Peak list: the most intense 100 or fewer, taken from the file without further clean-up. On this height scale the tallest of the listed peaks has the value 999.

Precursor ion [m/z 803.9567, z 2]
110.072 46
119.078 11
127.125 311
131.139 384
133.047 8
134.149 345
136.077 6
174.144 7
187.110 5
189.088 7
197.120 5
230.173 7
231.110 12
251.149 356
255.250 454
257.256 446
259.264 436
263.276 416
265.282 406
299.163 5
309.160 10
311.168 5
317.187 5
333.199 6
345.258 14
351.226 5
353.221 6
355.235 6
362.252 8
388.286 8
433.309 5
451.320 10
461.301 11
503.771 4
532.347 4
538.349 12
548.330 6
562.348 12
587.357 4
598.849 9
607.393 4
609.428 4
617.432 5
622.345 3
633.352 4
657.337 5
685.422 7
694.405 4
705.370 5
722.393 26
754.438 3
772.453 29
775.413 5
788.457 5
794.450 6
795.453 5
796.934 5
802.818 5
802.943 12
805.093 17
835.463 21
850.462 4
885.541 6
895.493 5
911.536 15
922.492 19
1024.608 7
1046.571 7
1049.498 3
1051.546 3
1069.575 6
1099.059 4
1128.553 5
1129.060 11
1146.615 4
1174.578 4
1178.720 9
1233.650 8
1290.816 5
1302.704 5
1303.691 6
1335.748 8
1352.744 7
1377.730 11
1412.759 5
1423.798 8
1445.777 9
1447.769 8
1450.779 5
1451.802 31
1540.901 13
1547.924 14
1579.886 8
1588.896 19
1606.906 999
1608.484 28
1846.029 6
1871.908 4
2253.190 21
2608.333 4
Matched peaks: y(1) (451.320) | y(2) (538.349) | y(3) (685.422) | y(4) (772.453) | y(5) (885.541) | y(7) (1146.615) | b(2) (461.301) | b(3) (562.348) | b(5) (835.463) | b(6) (922.492) | b(7) (1069.575) | y(4)-H2O (754.438) | b(7)-H2O (1051.546) | a(2) (433.309) | precursor (1606.906) | tag reporter (127.125) | tag reporter (131.139) | tag reporter (134.149)
Call: [+304.2071]-GVTC[+57.0215]LSFSK[+304.2071]
Confidence: 90%
Modified residues: a TMTpro tag on the N-terminus, carbamidomethylation on C4 and a TMTpro tag on K9
Molecular formula: C59[13C]14H121N13[15N]4O20S
Theoretical neutral mass: 1605.9046 Da
Intensity explained: 41%
Bonds covered: 7 of 8
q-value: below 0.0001
Residues whose order the peaks leave open: G1-V2

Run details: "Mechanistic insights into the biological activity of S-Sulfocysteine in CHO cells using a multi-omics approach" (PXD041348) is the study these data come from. Sample source (organism): Cricetulus griseus. Sample details: run type: fraction series; strain: CHO-K1 GS; material: cells; extract: tryptic peptides, high pH reversed-phase fraction; fraction: fraction 4. The sample was digested using trypsin. The mass spectrometer was timsTOF Pro.